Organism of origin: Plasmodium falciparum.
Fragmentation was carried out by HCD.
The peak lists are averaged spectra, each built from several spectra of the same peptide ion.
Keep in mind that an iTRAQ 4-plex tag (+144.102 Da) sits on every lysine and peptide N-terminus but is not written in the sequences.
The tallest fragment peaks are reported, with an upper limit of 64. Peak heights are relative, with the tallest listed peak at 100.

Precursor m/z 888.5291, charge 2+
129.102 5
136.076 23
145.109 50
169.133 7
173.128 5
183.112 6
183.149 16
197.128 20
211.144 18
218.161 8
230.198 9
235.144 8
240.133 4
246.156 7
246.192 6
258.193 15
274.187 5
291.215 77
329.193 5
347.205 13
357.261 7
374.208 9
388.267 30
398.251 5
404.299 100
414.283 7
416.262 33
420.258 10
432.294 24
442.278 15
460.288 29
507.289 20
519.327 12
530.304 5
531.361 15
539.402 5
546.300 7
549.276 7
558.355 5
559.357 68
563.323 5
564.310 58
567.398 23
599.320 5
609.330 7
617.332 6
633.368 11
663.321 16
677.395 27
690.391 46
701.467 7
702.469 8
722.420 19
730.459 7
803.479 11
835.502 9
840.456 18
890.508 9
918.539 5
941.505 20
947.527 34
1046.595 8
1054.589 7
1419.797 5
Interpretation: IVPIYVGSIGNDLK
Reliability: 99%
PTMs: only the fixed ones | Calculated monoisotopic mass: 1775.0437 Da | Share of listed intensity explained: 45% | Stretches of unproven order: P3-I4
Identified fragments:
129.102 5 ?
136.076 23 immonium Y
145.109 50 intact tag
169.133 7 ?
173.128 5 ?
183.112 6 ?
183.149 16 ?
197.128 20 ?
211.144 18 ?
218.161 8 ?
230.198 9 a1
235.144 8 ?
240.133 4 ?
246.156 7 ?
246.192 6 ?
258.193 15 b1
274.187 5 y1-17
291.215 77 y1
329.193 5 ?
347.205 13 ?
357.261 7 b2
374.208 9 int. PIY
388.267 30 ?
398.251 5 ?
404.299 100 y2
414.283 7 ?
416.262 33 ?
420.258 10 ?
432.294 24 ?
442.278 15 ?
460.288 29 ?
507.289 20 ?
519.327 12 y3
530.304 5 int. PIYVG
531.361 15 ?
539.402 5 a4
546.300 7 ?
549.276 7 ?
558.355 5 ?
559.357 68 ?
563.323 5 ?
564.310 58 ?
567.398 23 b4
599.320 5 ?
609.330 7 ?
617.332 6 int. PIYVGS
633.368 11 y4
663.321 16 ?
677.395 27 ?
690.391 46 y5
701.467 7 ?
702.469 8 a5
722.420 19 ?
730.459 7 b5
803.479 11 y6
835.502 9 ?
840.456 18 ?
890.508 9 y7
918.539 5 ?
941.505 20 ?
947.527 34 y8
1046.595 8 y9
1054.589 7 ?
1419.797 5 y12